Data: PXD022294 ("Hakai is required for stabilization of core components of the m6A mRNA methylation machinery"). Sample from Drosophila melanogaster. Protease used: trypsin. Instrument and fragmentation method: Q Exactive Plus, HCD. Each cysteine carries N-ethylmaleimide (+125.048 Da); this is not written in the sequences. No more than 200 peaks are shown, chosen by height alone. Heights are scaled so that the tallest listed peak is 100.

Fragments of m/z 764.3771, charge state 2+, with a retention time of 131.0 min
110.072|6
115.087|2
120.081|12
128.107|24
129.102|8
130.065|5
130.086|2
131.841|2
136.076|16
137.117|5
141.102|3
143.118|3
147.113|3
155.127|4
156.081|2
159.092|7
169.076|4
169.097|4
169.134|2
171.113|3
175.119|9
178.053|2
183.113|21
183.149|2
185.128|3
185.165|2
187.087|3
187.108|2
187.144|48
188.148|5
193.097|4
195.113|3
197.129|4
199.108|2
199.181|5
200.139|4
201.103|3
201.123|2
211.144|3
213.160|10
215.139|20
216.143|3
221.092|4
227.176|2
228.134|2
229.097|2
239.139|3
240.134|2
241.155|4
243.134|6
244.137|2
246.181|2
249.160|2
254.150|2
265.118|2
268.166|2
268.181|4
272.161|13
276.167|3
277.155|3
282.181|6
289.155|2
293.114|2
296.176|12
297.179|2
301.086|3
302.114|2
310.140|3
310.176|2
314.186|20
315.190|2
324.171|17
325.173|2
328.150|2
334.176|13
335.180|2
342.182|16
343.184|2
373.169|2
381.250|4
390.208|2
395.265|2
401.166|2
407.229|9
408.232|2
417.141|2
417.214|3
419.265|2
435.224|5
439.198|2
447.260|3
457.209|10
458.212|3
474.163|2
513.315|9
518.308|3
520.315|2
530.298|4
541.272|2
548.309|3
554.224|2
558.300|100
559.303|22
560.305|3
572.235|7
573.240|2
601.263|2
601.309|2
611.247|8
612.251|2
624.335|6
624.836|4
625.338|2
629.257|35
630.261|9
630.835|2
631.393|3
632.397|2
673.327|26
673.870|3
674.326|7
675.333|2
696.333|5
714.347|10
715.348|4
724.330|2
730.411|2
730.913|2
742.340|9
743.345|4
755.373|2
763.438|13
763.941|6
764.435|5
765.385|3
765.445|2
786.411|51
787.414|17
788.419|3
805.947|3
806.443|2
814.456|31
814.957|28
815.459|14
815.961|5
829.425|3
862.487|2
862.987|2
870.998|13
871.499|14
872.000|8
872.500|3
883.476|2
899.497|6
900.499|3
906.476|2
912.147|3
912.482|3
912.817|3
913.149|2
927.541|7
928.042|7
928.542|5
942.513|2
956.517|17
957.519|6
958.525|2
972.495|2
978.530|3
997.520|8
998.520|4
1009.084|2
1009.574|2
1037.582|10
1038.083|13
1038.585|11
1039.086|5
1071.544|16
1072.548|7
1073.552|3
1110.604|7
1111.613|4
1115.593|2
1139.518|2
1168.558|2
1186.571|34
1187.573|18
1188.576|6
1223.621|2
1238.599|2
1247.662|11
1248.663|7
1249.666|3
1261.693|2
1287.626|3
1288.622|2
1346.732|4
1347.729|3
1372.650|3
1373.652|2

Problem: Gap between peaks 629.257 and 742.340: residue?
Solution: The gap is 113.083, which matches leucine or isoleucine (L/I), residue mass 113.084.

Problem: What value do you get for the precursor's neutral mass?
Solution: (m/z − 1.00728) × 2 = 1526.740 Da.

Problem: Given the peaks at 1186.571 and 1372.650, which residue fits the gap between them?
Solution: The residue mass of tryptophan (W) is 186.079, which matches the gap of 186.079.

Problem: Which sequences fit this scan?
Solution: (ac)-LWDDGIIDPANTR
Conf.: fairly confident, 90%

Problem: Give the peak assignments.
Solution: 558.300: y(5) | 786.411: y(7) | 629.257: b(5) | 1186.571: y(11) | 673.327: y(6) | 128.107: a(1) | 559.303: y(5)+i | 314.186: a(2) | 1187.573: y(11)+i | 787.414: y(7)+i | 956.517: y(9) | 324.171: b(2)-18 | 1071.544: y(10) | 342.182: b(2) | 457.209: b(3) | 714.347: a(6) | 175.119: y(1) | 630.261: b(5)+i | 742.340: b(6) | 611.247: b(5)-18 | 1072.548: y(10)+i | 572.235: b(4) | 674.326: y(6)+i | 159.092: immonium W | 957.519: y(9)+i | 1188.576: y(11)+2i | 899.497: y(8) | 199.181: internal II-28 | 169.097: internal PA | 743.345: b(6)+i | 715.348: a(6)+i | 1372.650: y(12) | 171.113: internal GI | 143.118: internal GI-28 | 141.102: internal PA-28 | 276.167: y(2) | 788.419: y(7)+2i | 560.305: y(5)+2i | 900.499: y(8)+i | 458.212: b(3)+i | 1073.552: y(10)+2i | 474.163: internal WDDG | 958.525: y(9)+2i | 390.208: y(3) | 612.251: b(5)-18+i | 401.166: internal DDGI | 439.198: b(3)-18 | 417.141: internal WDD | 724.330: b(6)-18 | 1168.558: y(11)-18 | 315.190: a(2)+i | 554.224: b(4)-18 | 573.240: b(4)+i | 541.272: y(5)-17 | 325.173: b(2)-18+i | 227.176: internal II | 343.184: b(2)+i | 675.333: y(6)+2i | 755.373: precursor-18^2 | 1373.652: y(12)+i | 302.114: internal WD | 601.263: a(5)

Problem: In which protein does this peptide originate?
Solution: Probable methylcrotonoyl-CoA carboxylase beta chain, mitochondrial (Mccc2, Q9V9A7), residues 541 to 553.

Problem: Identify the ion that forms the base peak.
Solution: Assignment for m/z 558.300: y(5), i.e. the last 5 residues (PANTR), charge 1+.

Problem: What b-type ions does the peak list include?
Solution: b2, b3, b4, b5 and b6.

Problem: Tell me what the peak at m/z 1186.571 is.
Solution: Peak at m/z 1186.571, assigned y(11): the last 11 residues (DDGIIDPANTR), charge 1+.